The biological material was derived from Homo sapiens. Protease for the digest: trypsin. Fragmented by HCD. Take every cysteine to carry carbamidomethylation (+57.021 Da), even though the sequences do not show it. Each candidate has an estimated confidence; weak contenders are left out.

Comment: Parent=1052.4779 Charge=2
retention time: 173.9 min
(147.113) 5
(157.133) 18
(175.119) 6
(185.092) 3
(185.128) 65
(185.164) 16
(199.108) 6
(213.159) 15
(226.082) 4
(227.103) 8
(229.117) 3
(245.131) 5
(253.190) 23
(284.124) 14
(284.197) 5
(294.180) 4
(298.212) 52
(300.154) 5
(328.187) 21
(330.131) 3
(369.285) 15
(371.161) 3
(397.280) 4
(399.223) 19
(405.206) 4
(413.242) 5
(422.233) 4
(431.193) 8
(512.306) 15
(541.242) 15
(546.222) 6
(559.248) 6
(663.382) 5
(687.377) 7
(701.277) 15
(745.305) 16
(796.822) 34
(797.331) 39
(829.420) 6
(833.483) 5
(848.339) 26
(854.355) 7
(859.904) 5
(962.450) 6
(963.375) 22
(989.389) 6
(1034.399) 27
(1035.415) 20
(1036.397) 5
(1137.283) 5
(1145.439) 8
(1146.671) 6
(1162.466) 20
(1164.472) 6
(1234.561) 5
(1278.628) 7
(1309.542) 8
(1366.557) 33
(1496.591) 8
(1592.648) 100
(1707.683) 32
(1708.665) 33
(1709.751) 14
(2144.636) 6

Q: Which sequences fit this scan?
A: {"LALVDPEGFQADFCCSFK": "99%"}

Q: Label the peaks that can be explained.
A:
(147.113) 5 y1
(157.133) 18 a2
(175.119) 6 none
(185.092) 3 none
(185.128) 65 b2
(185.164) 16 int(LV-CO)
(199.108) 6 int(PE-CO)
(213.159) 15 int(LV)
(226.082) 4 none
(227.103) 8 int(PE)
(229.117) 3 none
(245.131) 5 none
(253.190) 23 none
(284.124) 14 int(PEG)
(284.197) 5 int(ALV)
(294.180) 4 y2
(298.212) 52 b3
(300.154) 5 none
(328.187) 21 int(LVD)
(330.131) 3 none
(369.285) 15 a4
(371.161) 3 none
(397.280) 4 b4
(399.223) 19 int(ALVD)
(405.206) 4 none
(413.242) 5 none
(422.233) 4 none
(431.193) 8 int(PEGF)
(512.306) 15 b5
(541.242) 15 y4
(546.222) 6 none
(559.248) 6 int(PEGFQ)
(663.382) 5 none
(687.377) 7 none
(701.277) 15 y5
(745.305) 16 none
(796.822) 34 y13++
(797.331) 39 none
(829.420) 6 none
(833.483) 5 none
(848.339) 26 y6
(854.355) 7 y14++
(859.904) 5 none
(962.450) 6 none
(963.375) 22 y7
(989.389) 6 none
(1034.399) 27 y8
(1035.415) 20 none
(1036.397) 5 none
(1137.283) 5 none
(1145.439) 8 y9-NH3
(1146.671) 6 none
(1162.466) 20 y9
(1164.472) 6 none
(1234.561) 5 none
(1278.628) 7 none
(1309.542) 8 y10
(1366.557) 33 y11
(1496.591) 8 none
(1592.648) 100 y13
(1707.683) 32 y14
(1708.665) 33 none
(1709.751) 14 none
(2144.636) 6 none

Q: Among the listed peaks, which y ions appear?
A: y1, y2, y4, y5, y6, y7, y8, y9, y10, y11, y13 and y14.

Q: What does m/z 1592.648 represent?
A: The ion y13 gives the peak at m/z 1592.648; it corresponds to the last 13 residues (PEGFQADFCCSFK), charge 1+.